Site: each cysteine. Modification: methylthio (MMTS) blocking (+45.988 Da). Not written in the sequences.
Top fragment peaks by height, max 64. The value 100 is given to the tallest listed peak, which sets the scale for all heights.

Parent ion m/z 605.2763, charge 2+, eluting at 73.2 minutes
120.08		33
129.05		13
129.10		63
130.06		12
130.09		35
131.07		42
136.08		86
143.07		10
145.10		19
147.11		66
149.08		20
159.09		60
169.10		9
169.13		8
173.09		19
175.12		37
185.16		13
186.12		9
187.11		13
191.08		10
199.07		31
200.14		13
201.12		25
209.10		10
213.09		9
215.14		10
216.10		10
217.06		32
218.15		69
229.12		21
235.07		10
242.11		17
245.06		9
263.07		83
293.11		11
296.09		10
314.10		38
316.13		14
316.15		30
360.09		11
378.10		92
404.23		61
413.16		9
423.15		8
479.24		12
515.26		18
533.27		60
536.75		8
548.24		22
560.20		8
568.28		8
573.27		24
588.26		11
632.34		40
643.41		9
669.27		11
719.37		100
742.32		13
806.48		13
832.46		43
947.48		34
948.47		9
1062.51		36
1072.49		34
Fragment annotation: y1 (147.11), y2 (218.15), y3 (404.23), y4 (533.27), y5 (632.34), y6 (719.37), y7 (832.46), y8 (947.48), y9 (1062.51), b2 (263.07), b3 (378.10), y1-H2O (129.10), y1-NH3 (130.09), y2-H2O (200.14), y2-NH3 (201.12), y4-H2O (515.26), b2-CH4SO (199.07), b2-H2O (245.06), b3-CH4SO (314.10), b3-H2O (360.09), b5-H2O (560.20), b7-CH4SO (742.32), a2 (235.07), precursor-CH4SO²⁺ (573.27), int. SV-H2O (169.10), int. SV (187.11), int. DL (229.12), int. EW (316.13), int. DLS (316.15), imm W (159.09)
Peptide candidates:
#1 M(ox)DDLSVEWAK | 99%
Chemical formula: C52H80N12O19S
Explained intensity: 65%
Backbone bonds with an ion: 9 of 9
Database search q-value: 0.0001
Residues whose order the peaks leave open: none

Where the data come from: The sample was taken from Marchantia polymorpha. Proteins were proteolysed with trypsin. The peptide ions were fragmented by HCD; the mass spectrometer was Orbitrap Exploris 480.